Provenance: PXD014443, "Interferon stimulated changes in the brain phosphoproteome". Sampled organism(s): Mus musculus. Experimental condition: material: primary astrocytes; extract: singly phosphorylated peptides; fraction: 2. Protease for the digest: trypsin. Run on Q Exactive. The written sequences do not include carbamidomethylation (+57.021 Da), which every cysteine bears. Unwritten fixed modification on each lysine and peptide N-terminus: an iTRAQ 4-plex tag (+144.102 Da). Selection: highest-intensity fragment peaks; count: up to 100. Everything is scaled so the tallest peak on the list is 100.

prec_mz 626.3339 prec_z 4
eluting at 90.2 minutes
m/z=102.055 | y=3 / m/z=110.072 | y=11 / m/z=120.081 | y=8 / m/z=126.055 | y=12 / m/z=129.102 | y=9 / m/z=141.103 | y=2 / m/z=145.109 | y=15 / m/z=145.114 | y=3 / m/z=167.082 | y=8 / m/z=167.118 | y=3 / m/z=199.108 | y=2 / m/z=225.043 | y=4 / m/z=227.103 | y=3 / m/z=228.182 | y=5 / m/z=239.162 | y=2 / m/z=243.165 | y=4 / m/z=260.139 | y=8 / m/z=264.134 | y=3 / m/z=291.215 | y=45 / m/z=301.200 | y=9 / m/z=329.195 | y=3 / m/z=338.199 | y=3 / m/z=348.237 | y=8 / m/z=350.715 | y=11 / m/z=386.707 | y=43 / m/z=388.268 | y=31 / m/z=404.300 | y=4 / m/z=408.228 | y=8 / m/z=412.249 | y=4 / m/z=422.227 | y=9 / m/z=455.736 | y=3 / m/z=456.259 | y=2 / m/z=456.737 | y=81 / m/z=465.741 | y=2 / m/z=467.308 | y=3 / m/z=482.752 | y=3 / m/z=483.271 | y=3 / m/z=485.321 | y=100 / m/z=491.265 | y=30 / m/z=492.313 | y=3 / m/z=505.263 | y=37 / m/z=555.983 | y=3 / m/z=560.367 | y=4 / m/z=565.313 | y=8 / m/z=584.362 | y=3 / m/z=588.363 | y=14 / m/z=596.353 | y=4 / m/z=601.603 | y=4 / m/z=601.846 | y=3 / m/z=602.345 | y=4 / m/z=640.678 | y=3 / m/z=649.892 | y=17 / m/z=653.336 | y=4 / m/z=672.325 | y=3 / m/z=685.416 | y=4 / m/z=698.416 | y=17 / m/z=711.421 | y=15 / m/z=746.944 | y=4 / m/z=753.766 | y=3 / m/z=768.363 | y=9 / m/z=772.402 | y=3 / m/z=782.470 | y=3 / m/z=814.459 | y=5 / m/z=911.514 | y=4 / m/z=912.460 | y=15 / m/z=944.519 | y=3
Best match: DQLRDAS[Phospho]PPPAFKPEPPK [very high]
Modified residues: phosphorylation on S7 | Error: +0.8 ppm | Intensity explained: 72% | Bond coverage: 12 of 17 | Species: Mus musculus | Neutral mass: 2501.306 Da | Order taken from the database: Q2-R4, P10-F12, P14-E15
Peak assignments: {"y1": 291.22, "y2": 388.27, "y3": 485.32, "y3(2+)": 243.17, "y5": 711.42, "y6(2+)": 492.31, "y9(2+)": 649.89, "y10(2+)": 698.42, "y11(2+)": 746.94, "b1": 260.14, "b4(2+)": 329.20, "b5": 772.40, "b5(2+)": 386.71, "b6(2+)": 422.23, "y3-H2O": 467.31, "y4-H2O": 596.35, "b3-H2O": 483.27, "b7-H3PO4": 912.46, "b7-H3PO4(2+)": 456.74, "b8-H3PO4(2+)": 505.26, "precursor-H3PO4(4+)": 601.85, "PE-CO internal": 199.11, "PE internal": 227.10, "LRDA internal": 456.26, "PAFK internal": 588.36, "PPAFK internal": 685.42, "PPPAFK internal": 782.47, "PAFKPE internal": 814.46, "Imm-E": 102.06, "Imm-F": 120.08, "whole tag": 145.11}